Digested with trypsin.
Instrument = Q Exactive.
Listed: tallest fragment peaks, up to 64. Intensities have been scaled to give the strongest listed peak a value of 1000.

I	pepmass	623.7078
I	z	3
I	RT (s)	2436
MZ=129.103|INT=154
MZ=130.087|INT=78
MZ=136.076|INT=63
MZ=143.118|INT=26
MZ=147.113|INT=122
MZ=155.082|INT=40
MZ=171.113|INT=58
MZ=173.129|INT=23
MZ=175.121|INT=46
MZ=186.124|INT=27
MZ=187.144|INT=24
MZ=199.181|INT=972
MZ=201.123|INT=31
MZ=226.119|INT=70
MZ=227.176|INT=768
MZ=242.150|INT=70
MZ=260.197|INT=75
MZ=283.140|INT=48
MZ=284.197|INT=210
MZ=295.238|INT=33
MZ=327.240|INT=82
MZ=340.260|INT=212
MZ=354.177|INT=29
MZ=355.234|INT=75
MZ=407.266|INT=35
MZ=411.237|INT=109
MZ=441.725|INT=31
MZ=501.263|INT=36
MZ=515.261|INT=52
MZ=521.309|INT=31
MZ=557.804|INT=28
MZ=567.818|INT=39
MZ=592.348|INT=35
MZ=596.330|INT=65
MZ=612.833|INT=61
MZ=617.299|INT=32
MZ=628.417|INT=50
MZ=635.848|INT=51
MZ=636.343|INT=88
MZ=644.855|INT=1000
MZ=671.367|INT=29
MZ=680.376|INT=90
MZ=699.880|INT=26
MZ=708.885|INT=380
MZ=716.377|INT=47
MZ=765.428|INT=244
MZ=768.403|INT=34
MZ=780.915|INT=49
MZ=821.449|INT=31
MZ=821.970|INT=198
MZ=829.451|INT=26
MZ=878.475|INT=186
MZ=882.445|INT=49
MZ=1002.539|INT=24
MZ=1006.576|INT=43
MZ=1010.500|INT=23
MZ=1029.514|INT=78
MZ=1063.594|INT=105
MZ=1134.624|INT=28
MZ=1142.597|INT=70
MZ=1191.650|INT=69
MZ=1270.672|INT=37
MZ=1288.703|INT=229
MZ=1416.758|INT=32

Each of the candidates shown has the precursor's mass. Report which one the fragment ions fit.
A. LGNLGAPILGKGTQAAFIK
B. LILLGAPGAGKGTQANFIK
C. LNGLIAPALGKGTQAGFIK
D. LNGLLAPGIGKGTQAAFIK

B: LILLGAPGAGKGTQANFIK.

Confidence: very strong, 99%
Interpreted peaks: 129.103 [y1-H2O+]; 130.087 [y1-NH3+]; 143.118 [internal LG-CO]; 147.113 [y1+]; 155.082 [internal PG]; 171.113 [internal LG]; 186.124 [internal GK]; 199.181 [a2+]; 226.119 [internal GAP]; 227.176 [b2+]; 242.150 [internal LGA]; 260.197 [y2+]; 283.140 [internal GAPG]; 284.197 [internal LLG]; 340.260 [b3+]; 355.234 [internal LLGA]; 407.266 [y3+]; 411.237 [internal PGAGK]; 521.309 [y4+]; 567.818 [y11++]; 592.348 [y5+]; 596.330 [y12++]; 635.848 [y13-H2O++]; 636.343 [y13-NH3++]; 644.855 [y13++]; 671.367 [y14-H2O++]; 680.376 [y14++]; 699.880 [y15-H2O++]; 708.885 [y15++]; 765.428 [y16++]; 821.449 [y7+]; 821.970 [y17++]; 878.475 [y8+]; 1006.576 [y9+]; 1063.594 [y10+]; 1134.624 [y11+]; 1191.650 [y12+]; 1288.703 [y13+]; 1416.758 [y15+]